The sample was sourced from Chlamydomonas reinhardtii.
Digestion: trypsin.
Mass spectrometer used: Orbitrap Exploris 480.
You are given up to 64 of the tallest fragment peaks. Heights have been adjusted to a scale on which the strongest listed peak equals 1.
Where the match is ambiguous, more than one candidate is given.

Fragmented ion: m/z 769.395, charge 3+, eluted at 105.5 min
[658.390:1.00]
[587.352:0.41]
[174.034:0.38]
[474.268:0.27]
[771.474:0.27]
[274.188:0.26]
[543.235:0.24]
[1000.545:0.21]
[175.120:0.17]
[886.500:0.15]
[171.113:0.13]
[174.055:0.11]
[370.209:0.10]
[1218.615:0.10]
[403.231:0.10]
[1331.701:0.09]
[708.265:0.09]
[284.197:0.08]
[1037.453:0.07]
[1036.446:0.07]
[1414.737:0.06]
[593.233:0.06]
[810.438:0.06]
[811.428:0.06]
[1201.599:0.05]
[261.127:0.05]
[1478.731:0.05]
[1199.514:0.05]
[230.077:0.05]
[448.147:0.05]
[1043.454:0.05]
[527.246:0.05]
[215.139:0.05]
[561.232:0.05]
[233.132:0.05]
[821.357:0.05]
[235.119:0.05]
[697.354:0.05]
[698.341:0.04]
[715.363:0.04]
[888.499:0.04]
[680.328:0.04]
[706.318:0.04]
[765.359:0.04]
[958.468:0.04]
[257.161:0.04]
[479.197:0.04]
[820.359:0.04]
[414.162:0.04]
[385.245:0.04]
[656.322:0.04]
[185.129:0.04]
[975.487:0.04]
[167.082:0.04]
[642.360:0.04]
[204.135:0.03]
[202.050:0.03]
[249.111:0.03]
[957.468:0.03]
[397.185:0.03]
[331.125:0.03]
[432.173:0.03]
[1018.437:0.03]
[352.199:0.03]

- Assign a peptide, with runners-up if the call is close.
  {"GLLTDNTIM[Oxidation]LW[Dioxidation]NDIALAEVR": "fairly confident, 90%"}

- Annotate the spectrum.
  171.11: b2
175.12: y1
185.13: int IA
215.14: int LT
230.08: int DN
233.13: int IM[Oxidation]-CO
257.16: y2-NH3
261.13: int IM[Oxidation]
274.19: y2
284.20: b3
331.13: int TDN
385.25: b4
403.23: y3
432.17: int TDNT
448.15: int W[Dioxidation]ND
474.27: y4
479.20: int M[Oxidation]LW[Dioxidation]
561.23: int LW[Dioxidation]ND
587.35: y5
658.39: y6
697.35: b7-H2O
698.34: b7-NH3
715.36: b7
771.47: y7
810.44: b8-H2O
811.43: b8-NH3
886.50: y8
957.47: b9-H2O
958.47: b9-H2O iso1
975.49: b9
1000.55: y9
1218.62: y10
1331.70: y11
1414.74: y12-CH4SO
1478.73: y12

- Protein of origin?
  Uncharacterized protein (CHLRE_03g183100v5, A8JH77), residues 197 to 216.

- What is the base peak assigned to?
  m/z 658.390 is identified as y6, representing the last 6 residues (ALAEVR), charge 1+.